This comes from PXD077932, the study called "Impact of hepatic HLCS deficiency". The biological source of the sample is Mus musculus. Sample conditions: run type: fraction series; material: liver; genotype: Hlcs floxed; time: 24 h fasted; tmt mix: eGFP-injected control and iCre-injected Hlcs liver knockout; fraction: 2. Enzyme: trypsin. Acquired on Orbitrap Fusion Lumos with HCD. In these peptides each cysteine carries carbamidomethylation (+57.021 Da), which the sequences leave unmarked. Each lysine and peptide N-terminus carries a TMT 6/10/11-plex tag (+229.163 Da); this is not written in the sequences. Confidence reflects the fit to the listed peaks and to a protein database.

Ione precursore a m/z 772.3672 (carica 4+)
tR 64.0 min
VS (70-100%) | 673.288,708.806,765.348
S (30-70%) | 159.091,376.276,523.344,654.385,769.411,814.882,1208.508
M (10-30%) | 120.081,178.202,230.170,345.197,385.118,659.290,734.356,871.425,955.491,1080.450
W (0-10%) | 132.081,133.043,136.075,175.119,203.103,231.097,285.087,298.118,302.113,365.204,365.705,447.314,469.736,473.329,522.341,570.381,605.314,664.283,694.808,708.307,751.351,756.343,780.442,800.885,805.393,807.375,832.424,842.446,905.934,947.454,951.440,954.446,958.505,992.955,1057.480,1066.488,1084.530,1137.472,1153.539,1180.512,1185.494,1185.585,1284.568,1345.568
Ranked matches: {"DPYEACDGAHALVICTEWDMFK": "99%"}
Molecular formula: C131[13C]8H206N30[15N]2O41S3
Precursor mass error: +0.2 ppm
Matched intensity: 81%
Cleavages seen: 19 of 21
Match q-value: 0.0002
Source protein: UDP-glucose 6-dehydrogenase (Ugdh, O70475)
Organism: Mus musculus
Order taken from the database: P2-Y3, C6-D7
Peak assignments:
* 765.348 = b12^2
* 708.806 = b11^2
* 673.288 = b10^2
* 814.882 = b13^2
* 523.344 = y2
* 376.276 = y1
* 1208.508 = b9
* 769.411 = y4
* 654.385 = y3
* 159.091 = immonium W
* 955.491 = y5
* 871.425 = b14^2
* 230.170 = whole tag
* 1080.450 = b7
* 345.197 = b1
* 120.081 = immonium F
* 734.356 = b4
* 1180.512 = a9
* 1137.472 = b8
* 805.393 = b5
* 136.075 = immonium Y
* 302.113 = internal WD
* 133.043 = immonium C(cam)
* 469.736 = y5-17^2
* 1066.488 = b17^2
* 605.314 = b3
* 664.283 = b10-18^2
* 951.440 = b15^2
* 1345.568 = b10
* 1185.585 = y7
* 756.343 = b12-18^2
* 992.955 = b16-18^2
* 231.097 = internal TE
* 203.103 = internal TE-28
* 1057.480 = b17-18^2
* 1084.530 = y6